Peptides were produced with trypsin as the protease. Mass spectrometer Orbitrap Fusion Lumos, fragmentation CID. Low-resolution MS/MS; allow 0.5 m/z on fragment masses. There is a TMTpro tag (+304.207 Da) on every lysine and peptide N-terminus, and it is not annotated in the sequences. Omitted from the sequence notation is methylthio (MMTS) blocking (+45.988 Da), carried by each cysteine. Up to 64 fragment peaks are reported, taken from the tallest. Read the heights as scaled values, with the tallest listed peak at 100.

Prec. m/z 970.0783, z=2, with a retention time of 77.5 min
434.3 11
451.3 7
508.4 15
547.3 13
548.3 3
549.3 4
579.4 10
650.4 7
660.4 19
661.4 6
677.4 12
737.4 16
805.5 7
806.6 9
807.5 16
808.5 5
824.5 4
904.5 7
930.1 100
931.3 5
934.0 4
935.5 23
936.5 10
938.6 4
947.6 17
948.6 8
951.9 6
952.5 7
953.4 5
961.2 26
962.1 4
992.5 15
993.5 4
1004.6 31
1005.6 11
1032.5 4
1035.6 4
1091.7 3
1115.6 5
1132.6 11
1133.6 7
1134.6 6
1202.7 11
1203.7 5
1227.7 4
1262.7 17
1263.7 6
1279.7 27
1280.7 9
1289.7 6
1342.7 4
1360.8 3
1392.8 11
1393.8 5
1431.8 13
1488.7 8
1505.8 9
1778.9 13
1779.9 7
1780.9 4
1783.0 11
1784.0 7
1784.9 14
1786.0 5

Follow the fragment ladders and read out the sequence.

Precursor (2+) at m/z 970.0783: neutral mass 1938.142 Da.

y fragments, read from the C-terminus, starting with one water and one proton (19.018):
y1 451.3: +432.3 = K(+304.21)
y2 508.4: +57.1 = G
y3 579.4: +71.0 = A
y4 650.4: +71.0 = A
y5 737.4: +87.0 = S
y7 947.6: +210.2 = a mass that would fit L/I + P
y8 1004.6: +57.0 = G
y9 1132.6: +128.0 = Q
y10 1279.7: +147.1 = F
y11 1392.8: +113.1 = L/I
y12 1505.8: +113.0 = L/I
Delta mass, final y ion to intact peptide (MH+): 433.3 = E with the terminal +304.21

Start at 1.007 (a proton) and follow the b series from the N-terminus:
b1 434.3: +433.3 = E with the terminal +304.21
b2 547.3: +113.0 = L/I
b3 660.4: +113.1 = L/I
b4 807.5: +147.1 = F
b5 935.5: +128.0 = Q
b6 992.5: +57.0 = G
b8 1202.7: +210.2 = a mass that would fit L/I + P
b9 1289.7: +87.0 = S
b10 1360.8: +71.1 = A
b11 1431.8: +71.0 = A
Going from the last b ion to the whole peptide (MH+ minus water): 489.3 = a mass that would fit G + K(+304.21)

Reading, N- to C-terminus: ELLFQG<gap 210.2>SAAGK (unresolved stretches are given as masses). L is written for L/I.

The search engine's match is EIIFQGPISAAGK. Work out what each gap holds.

Gap 210.2 -> PI (210.137)
Peptide mass: 1938.144 Da (calculated).

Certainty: 99%
Ion assignments:
m/z 451.3: y1
m/z 508.4: y2
m/z 579.4: y3
m/z 650.4: y4
m/z 737.4: y5
m/z 947.6: y7
m/z 1004.6: y8
m/z 1132.6: y9
m/z 1279.7: y10
m/z 1392.8: y11
m/z 1505.8: y12
m/z 434.3: b1
m/z 547.3: b2
m/z 660.4: b3
m/z 807.5: b4
m/z 935.5: b5
m/z 992.5: b6
m/z 1202.7: b8
m/z 1289.7: b9
m/z 1360.8: b10
m/z 1431.8: b11
m/z 1115.6: y9-NH3
m/z 1262.7: y10-NH3
m/z 1342.7: b10-H2O
m/z 961.2: prec-H2O 2+
m/z 548.3: b2 13C
m/z 661.4: b3 13C
m/z 808.5: b4 13C
m/z 936.5: b5 13C
m/z 948.6: y7 13C
m/z 993.5: b6 13C
m/z 1005.6: y8 13C
m/z 1133.6: y9 13C
m/z 1203.7: b8 13C
m/z 1263.7: y10-NH3 13C
m/z 1280.7: y10 13C
m/z 1393.8: y11 13C